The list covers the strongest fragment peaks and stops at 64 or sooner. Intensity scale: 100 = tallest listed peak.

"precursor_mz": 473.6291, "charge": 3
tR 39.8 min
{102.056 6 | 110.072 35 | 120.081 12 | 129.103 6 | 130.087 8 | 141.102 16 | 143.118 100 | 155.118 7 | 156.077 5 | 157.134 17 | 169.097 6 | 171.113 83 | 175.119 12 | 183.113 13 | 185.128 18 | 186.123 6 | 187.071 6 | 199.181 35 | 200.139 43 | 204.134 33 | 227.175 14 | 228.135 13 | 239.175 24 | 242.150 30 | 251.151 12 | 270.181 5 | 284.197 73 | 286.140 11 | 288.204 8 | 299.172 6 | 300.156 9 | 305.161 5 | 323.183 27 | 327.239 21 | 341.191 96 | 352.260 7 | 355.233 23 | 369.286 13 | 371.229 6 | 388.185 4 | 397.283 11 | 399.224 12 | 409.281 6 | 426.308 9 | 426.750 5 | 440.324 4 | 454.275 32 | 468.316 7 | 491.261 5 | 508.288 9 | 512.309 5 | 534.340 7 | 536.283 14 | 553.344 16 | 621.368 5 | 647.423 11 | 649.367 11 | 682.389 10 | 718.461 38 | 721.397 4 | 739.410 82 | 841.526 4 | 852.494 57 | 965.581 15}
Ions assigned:
ion	m/z
y2	341.191
y3	454.275
y4	553.344
y5	682.389
y6	739.410
y7	852.494
y7^2	426.750
y8	965.581
b2	171.113
b3	284.197
y1-H2O	129.103
y1-NH3	130.087
y2-H2O	323.183
y6-H2O	721.397
a2	143.118
AL-CO internal	157.134
AL internal	185.128
GE internal	187.071
LI-CO internal	199.181
LI internal	227.175
ALG internal	242.150
GEV internal	286.140
LGE internal	300.156
ALGL internal	355.233
LGLI internal	397.283
LGEV internal	399.224
EVIH(+57.02) internal	536.283
imm E	102.056
imm H	110.072
Candidate sequences: {"VALGLILGEVIH(+57.02)K": 0.65, "VALGLILGEVIHK(+57.02)": 0.05, "something unlisted": 0.30}
Neutral mass: 1417.865 Da

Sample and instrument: The sample derives from Methylomonas sp. Cleavage enzyme: trypsin. Fragmentation was carried out by HCD, with Q Exactive Plus as the instrument.